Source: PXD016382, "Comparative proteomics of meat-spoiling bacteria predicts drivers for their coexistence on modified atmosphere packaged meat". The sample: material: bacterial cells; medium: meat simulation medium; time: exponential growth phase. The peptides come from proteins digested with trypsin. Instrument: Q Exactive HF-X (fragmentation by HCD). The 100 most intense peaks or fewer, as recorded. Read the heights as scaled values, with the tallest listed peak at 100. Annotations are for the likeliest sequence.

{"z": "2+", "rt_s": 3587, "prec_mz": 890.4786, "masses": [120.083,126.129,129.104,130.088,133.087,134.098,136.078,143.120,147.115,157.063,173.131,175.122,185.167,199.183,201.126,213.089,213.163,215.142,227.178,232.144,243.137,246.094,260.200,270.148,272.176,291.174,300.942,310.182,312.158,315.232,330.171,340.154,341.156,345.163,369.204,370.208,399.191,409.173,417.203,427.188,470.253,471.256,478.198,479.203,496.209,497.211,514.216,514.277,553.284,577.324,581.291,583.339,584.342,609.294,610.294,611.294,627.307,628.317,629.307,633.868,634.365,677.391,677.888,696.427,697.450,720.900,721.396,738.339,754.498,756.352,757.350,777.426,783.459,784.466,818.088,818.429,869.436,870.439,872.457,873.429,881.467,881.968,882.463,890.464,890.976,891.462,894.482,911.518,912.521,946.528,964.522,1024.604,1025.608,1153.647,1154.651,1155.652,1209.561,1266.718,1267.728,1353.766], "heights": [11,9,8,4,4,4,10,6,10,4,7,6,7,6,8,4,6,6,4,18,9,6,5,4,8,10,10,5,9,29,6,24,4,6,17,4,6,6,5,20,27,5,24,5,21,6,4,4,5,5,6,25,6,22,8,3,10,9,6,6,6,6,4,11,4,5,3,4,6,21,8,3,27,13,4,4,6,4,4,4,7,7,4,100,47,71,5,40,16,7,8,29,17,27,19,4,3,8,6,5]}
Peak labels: 175.122 y1 +R | 232.144 y2 +G | 369.204 y3 +H | 470.253 y4 +T | 583.339 y5 +L | 696.427 y6 +I | 783.459 y7 +S | 911.518 y8 +Q | 1024.604 y9 +I | 1153.647 y10 +E | 577.324 y10^2 | 633.868 y11^2 +L | 1353.766 y12 +S | 677.391 y12^2 | 720.900 y13^2 +S | 340.154 b3 +[Gln->pyro-Glu]-QDL | 427.188 b4 +S | 514.216 b5 +S | 627.307 b6 +L | 756.352 b7 +E | 869.436 b8 +I | 409.173 b4-18 | 496.209 b5-18 | 609.294 b6-18 | 738.339 b7-18 | 312.158 a3 | 399.191 a4 | 881.467 precursor-18^2 | 173.131 int(LS-28) | 199.183 int(IL-28) | 201.126 int(LS) | 215.142 int(LT) | 227.178 int(IL) | 243.137 int(LE) | 330.171 int(SLE) | 417.203 int(SSLE) | 341.156 b3 M+1 | 370.208 y3 M+1 | 471.256 y4 M+1 | 497.211 b5-18 M+1 | 584.342 y5 M+1 | 610.294 b6-18 M+1 | 611.294 b6-18 M+2 | 634.365 y11^2 M+1 | 677.888 y12^2 M+1 | 721.396 y13^2 M+1 | 757.350 b7 M+1 | 784.466 y7 M+1 | 870.439 b8 M+1 | 881.968 precursor-18^2 M+1 | 882.463 precursor-18^2 M+2 | 912.521 y8 M+1 | 1025.608 y9 M+1 | 1154.651 y10 M+1 | 1155.652 y10 M+2
Proposed peptide: [Gln->pyro-Glu]-QDLSSLEIQSILTHGR (prob. 99%)
Modified residues: cyclisation to pyroglutamate on the N-terminus; Precursor error: +14.8 ppm; Intensity explained: 54%; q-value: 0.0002; Protein: DNA-directed RNA polymerase subunit alpha C-terminal domain-containing protein (RAK27_13110, A0AAW9K770); Location: 134-149; Species: Carnobacterium maltaromaticum; Order not shown by the fragments: Q1-L3